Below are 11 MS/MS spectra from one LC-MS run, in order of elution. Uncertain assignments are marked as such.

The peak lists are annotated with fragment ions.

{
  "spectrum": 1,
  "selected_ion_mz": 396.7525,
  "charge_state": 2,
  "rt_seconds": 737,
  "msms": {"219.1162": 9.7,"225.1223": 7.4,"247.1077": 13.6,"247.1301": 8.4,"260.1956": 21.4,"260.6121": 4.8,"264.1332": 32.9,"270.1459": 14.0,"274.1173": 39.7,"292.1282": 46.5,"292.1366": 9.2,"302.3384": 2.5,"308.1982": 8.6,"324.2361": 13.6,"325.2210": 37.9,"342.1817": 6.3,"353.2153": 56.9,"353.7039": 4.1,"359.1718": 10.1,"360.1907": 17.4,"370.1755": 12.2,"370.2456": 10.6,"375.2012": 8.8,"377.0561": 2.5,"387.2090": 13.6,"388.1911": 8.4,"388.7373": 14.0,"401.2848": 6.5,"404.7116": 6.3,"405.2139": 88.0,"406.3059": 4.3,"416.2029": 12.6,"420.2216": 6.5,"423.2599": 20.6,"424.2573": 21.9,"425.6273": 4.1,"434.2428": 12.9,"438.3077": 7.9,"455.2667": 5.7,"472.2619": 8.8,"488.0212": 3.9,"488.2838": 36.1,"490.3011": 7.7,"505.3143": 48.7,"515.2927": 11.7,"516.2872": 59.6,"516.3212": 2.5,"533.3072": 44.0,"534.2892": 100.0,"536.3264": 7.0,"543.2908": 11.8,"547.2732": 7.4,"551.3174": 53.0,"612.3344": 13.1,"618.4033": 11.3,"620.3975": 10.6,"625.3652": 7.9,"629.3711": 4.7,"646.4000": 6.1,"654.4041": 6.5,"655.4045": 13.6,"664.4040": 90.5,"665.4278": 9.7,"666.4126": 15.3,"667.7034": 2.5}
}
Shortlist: no reliable match

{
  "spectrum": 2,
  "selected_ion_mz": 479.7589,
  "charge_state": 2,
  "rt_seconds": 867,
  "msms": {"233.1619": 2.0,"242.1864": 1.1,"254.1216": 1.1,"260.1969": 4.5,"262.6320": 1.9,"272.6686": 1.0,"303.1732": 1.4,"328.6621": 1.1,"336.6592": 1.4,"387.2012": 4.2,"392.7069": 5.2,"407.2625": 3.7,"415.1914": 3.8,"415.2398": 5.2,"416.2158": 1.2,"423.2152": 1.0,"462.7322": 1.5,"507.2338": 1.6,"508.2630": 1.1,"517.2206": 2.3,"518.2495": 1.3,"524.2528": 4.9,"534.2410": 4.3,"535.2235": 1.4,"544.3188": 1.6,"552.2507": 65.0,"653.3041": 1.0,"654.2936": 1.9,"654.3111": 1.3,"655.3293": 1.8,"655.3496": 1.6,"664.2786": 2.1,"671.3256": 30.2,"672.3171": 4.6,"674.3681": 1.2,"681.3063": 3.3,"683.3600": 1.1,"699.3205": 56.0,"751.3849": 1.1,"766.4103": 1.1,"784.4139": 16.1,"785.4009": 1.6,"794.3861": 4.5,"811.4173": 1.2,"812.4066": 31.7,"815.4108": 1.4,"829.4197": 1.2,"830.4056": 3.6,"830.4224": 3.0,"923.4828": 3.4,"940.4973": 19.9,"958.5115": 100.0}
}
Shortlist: no reliable match

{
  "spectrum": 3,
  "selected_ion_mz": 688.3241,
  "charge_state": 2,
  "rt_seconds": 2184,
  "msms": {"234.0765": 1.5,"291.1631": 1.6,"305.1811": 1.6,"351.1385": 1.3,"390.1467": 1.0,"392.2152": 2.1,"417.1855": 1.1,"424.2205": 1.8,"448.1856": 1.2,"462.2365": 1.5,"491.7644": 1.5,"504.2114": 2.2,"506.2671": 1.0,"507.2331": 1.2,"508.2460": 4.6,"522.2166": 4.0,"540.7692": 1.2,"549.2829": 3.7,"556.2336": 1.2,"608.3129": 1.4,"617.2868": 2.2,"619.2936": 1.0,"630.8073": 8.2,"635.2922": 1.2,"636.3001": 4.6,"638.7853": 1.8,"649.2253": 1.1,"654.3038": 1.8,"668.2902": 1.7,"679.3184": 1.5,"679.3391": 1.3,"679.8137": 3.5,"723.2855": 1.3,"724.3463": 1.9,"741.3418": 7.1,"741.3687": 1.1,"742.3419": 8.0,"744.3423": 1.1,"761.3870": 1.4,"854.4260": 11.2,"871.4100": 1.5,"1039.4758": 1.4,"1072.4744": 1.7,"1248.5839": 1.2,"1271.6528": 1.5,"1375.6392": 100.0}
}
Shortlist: not identified

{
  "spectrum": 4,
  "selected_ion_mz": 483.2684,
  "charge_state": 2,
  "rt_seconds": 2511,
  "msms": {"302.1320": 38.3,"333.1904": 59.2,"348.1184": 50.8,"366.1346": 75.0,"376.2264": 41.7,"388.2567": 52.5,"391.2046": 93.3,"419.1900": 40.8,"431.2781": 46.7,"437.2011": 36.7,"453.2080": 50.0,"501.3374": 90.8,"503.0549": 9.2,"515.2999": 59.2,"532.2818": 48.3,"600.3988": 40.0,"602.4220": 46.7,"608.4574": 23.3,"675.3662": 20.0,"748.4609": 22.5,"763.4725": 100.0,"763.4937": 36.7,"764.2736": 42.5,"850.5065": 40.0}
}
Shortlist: no reliable match

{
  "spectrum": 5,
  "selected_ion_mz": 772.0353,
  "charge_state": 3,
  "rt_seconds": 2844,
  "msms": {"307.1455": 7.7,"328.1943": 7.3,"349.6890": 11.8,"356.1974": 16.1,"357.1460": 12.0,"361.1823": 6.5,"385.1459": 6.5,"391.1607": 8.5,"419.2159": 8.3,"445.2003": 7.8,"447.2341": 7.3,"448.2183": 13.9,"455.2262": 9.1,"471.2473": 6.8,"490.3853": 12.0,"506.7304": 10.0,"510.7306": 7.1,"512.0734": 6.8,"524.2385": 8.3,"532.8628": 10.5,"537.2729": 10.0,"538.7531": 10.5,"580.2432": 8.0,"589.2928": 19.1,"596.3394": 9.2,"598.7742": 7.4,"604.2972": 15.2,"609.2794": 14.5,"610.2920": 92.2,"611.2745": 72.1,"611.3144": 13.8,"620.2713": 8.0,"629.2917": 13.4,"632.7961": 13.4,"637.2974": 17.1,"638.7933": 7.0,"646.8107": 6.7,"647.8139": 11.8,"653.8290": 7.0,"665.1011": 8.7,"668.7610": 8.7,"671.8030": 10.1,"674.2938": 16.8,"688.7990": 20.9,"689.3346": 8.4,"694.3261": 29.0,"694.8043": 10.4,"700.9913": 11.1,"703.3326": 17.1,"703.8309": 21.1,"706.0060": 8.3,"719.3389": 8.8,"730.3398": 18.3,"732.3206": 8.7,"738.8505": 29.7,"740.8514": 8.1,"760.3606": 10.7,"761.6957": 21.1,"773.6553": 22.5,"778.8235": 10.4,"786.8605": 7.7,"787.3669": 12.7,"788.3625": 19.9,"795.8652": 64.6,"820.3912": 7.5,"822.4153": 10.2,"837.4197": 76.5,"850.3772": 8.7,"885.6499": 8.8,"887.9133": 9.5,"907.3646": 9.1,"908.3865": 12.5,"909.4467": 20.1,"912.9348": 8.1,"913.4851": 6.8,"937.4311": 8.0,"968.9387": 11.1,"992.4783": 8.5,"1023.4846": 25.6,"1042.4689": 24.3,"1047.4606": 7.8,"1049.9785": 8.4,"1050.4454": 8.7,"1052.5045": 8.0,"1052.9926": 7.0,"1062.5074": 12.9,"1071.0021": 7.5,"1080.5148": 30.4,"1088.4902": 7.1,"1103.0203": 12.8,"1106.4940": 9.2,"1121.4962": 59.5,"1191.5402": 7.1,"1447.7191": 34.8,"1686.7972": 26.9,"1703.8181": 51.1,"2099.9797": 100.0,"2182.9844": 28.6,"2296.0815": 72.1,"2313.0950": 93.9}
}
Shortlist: no confident match
Part of the spectrum fits: LTGSYYHNANLGNANIYSANR [z=3] - y4 447.2341, y5 610.2920, y7 837.4197, b10 1121.4962, b16 1703.8181

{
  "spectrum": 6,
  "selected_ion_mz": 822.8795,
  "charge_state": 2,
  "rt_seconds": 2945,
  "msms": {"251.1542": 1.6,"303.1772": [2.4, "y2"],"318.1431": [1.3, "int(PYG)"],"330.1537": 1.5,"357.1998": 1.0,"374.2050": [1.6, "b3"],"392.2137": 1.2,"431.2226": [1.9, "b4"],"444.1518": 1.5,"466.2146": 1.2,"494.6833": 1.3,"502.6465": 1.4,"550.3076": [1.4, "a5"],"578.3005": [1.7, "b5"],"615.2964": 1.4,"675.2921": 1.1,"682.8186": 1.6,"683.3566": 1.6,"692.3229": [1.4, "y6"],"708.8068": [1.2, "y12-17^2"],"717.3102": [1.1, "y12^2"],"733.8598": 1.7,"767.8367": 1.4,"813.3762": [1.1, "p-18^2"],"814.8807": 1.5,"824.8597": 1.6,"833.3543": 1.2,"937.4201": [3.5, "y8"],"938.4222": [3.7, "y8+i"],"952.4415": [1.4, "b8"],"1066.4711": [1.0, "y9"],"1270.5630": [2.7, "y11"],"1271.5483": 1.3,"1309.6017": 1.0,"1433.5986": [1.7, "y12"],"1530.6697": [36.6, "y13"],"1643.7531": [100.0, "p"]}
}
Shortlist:
1. IPYGFENMQSSSQR with an M+1 precursor (confidence 0.90)
Calculated monoisotopic mass: 1642.7410 Da

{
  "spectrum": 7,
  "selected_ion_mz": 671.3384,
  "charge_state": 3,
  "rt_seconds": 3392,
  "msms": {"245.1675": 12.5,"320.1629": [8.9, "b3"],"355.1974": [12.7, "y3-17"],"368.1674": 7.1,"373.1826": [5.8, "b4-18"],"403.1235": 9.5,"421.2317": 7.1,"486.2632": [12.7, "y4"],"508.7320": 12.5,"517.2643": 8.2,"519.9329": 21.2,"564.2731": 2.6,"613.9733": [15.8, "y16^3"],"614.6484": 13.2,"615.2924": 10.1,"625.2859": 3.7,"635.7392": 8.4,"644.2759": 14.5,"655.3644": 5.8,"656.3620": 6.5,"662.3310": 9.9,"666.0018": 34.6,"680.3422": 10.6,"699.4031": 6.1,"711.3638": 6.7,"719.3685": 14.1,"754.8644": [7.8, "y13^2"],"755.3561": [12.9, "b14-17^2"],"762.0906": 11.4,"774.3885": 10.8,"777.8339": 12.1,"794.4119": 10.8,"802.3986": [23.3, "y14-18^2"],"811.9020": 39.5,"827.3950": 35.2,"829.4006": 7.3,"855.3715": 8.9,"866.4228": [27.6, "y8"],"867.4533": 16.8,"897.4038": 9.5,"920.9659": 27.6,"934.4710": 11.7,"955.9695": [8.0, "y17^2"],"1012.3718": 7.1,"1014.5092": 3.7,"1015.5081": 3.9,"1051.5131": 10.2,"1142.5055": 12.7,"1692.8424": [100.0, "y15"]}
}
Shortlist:
1. TAFALETQHFPDAPNQPK (confidence 0.30)
2. another sequence or form (confidence 0.70)

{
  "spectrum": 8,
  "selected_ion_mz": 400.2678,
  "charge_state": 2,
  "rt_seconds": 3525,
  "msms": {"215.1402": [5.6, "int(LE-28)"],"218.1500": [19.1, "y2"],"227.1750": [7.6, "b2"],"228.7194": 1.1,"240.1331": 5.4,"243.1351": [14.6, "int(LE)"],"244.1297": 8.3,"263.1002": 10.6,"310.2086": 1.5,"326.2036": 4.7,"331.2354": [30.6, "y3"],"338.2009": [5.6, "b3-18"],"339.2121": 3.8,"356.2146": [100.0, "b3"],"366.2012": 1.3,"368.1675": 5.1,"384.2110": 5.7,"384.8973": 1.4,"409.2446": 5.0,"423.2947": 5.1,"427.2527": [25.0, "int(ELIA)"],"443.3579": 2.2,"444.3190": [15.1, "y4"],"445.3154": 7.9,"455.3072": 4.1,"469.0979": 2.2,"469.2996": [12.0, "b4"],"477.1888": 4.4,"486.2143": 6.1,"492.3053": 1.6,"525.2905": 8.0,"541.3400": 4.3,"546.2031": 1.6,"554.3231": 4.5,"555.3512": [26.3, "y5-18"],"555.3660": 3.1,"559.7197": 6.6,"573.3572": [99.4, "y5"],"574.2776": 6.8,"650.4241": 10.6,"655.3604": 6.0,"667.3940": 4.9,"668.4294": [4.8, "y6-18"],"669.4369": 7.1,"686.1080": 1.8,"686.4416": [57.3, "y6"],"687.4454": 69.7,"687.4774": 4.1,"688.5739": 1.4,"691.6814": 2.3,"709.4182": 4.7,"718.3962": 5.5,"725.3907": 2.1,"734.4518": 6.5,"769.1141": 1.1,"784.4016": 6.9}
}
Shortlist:
1. ILELIAK (confidence 0.70)
2. ILELLAK (confidence 0.15)
3. another sequence or form (confidence 0.15)
The sequence fits with Ile and with Leu.

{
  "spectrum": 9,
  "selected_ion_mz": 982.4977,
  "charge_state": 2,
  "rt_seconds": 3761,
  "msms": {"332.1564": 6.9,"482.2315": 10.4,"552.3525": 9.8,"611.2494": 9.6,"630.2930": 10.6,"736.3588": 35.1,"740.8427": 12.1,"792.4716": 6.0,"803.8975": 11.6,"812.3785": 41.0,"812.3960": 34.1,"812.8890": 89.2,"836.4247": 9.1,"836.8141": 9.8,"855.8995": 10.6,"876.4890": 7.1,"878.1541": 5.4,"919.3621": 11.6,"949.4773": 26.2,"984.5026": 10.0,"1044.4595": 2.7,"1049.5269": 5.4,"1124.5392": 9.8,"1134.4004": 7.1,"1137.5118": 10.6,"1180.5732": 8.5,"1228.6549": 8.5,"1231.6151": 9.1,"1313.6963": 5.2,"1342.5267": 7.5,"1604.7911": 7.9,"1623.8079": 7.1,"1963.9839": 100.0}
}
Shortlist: not identified

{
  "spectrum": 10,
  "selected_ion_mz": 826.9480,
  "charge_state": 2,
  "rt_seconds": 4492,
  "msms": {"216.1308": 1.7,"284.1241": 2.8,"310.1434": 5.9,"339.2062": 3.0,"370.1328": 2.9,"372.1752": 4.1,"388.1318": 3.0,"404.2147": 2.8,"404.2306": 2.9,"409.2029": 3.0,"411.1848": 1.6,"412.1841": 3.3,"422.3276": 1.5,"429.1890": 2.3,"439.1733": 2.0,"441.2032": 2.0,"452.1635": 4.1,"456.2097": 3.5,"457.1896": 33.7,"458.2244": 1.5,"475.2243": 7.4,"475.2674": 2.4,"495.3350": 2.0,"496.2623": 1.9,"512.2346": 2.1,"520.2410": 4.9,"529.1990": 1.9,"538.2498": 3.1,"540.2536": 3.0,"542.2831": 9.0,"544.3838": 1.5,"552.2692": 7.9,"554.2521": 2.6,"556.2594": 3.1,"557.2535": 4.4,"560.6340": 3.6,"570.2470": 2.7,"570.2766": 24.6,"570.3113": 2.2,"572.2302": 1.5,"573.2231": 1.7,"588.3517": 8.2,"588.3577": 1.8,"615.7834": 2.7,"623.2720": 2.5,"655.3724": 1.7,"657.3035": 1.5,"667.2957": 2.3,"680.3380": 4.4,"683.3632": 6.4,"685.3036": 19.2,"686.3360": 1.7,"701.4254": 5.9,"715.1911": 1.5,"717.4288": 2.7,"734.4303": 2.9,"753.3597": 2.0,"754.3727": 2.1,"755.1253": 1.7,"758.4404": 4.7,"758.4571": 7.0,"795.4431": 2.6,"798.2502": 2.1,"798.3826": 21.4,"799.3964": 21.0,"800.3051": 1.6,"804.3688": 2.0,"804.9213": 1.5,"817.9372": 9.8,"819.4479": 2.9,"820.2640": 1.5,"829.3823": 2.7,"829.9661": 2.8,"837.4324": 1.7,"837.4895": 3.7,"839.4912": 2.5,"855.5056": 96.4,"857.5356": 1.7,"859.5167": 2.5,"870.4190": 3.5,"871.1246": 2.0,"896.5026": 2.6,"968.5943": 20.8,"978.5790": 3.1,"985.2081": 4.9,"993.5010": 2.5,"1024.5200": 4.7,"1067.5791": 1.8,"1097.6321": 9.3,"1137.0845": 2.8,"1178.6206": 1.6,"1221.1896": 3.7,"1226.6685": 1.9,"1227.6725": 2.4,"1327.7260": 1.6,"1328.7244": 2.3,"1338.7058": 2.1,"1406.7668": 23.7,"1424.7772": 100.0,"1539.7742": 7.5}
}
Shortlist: no confident match

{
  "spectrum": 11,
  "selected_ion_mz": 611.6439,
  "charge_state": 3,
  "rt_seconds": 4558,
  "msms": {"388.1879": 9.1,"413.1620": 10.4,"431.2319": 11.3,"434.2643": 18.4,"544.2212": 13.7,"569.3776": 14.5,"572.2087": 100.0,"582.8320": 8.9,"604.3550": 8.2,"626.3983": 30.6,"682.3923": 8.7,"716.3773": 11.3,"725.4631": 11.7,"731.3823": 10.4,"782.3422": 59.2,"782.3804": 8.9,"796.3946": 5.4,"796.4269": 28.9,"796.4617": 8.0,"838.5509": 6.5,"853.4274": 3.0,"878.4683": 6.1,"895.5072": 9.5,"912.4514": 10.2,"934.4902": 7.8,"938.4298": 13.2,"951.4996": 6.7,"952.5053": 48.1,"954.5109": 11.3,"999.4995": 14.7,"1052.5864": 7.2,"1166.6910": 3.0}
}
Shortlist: unknown

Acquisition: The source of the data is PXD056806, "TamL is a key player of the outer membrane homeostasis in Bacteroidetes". Organism of origin: Flavobacterium johnsoniae. Experimental condition: medium: CYE medium. Protein cleavage by trypsin. Acquisition instrument: timsTOF Pro.